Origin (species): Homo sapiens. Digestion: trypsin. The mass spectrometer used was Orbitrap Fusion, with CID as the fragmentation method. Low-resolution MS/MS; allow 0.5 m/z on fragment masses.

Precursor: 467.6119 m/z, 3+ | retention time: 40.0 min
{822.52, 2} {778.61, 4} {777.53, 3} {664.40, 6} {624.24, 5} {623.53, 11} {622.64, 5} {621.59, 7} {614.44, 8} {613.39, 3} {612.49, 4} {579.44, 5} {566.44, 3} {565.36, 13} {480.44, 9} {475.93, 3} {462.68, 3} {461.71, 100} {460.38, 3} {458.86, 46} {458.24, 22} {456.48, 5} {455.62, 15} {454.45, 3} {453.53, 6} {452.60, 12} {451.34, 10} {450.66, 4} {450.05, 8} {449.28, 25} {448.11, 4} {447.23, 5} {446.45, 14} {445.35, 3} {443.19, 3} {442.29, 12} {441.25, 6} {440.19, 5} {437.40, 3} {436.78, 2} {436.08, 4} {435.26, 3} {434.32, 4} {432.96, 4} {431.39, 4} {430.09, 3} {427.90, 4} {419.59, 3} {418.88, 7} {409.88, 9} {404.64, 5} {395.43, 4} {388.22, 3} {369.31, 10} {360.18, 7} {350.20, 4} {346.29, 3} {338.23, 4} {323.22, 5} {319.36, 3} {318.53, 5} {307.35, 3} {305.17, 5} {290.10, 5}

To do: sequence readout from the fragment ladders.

Charge 3+ and m/z 467.6119 put the neutral mass of the precursor at 1399.814 Da.

With water plus a proton (19.018) as the starting point, the y ladder from the C-terminus reads:
y1 451.34: +432.32 = K(+304.21)
y2 565.36: +114.02 = N
y3 664.40: +99.04 = V
y5 822.52: +158.12 = a gap, perhaps A + S, or G + T
Last y ion to whole peptide (MH+): 578.30 = a gap, perhaps C(+57.02) + N, or H + H, after taking off the terminal +304.21

Reading from the N-terminal end, the b series starts at a proton (1.007):
b1 442.29: +441.28 = H with the terminal +304.21
b2 579.44: +137.15 = H

Together the steps give [TMTpro]-HH{158.12}VNK[TMTpro], with each open stretch written as its mass.

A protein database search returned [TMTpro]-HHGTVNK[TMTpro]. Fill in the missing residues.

158.12: GT, 158.069 by calculation
The whole peptide comes to 1399.818 Da, against 1399.814 measured.

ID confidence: 98%
What each peak is: 461.71 -> prec-H2O+++; 565.36 -> y2; 442.29 -> b1; 451.34 -> y1; 369.31 -> b4++; 480.44 -> y6++; 409.88 -> b5-H2O++; 664.40 -> y3; 579.44 -> b2; 566.44 -> y2 13C; 443.19 -> b1 13C; 822.52 -> y5